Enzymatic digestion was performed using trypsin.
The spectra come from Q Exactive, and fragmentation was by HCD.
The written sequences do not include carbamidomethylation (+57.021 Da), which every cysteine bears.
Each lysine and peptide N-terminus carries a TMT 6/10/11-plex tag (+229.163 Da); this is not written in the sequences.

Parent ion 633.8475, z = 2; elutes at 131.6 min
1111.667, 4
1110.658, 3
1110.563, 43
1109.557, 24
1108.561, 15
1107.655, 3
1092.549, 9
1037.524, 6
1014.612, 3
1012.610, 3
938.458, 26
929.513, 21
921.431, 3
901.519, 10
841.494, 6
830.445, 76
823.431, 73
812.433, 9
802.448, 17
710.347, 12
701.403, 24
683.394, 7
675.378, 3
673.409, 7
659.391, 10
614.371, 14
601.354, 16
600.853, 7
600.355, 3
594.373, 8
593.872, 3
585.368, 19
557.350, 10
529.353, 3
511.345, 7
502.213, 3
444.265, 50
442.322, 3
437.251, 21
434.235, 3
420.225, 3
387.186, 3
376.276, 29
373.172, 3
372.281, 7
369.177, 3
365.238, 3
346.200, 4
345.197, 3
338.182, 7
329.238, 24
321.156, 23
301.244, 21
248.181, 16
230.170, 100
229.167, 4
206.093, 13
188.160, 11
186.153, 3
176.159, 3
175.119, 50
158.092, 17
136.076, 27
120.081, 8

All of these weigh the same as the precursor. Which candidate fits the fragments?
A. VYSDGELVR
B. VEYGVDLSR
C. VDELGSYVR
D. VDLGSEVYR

VDLGSEVYR, option D.

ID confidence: 99%
Annotated peaks:
136.076  immonium Y
158.092  y1-NH3+
175.119  y1+
230.170  cleaved tag
301.244  a1+
321.156  y2-NH3+
329.238  b1+
338.182  y2+
373.172  int. DLGS
387.186  int. LGSE
420.225  y3-NH3+
437.251  y3+
444.265  b2+
529.353  a3+
557.350  b3+
614.371  b4+
673.409  a5+
683.394  b5-H2O+
701.403  b5+
710.347  y6+
802.448  a6+
812.433  b6-H2O+
823.431  y7+
830.445  b6+
901.519  a7+
921.431  y8-NH3+
929.513  b7+
938.458  y8+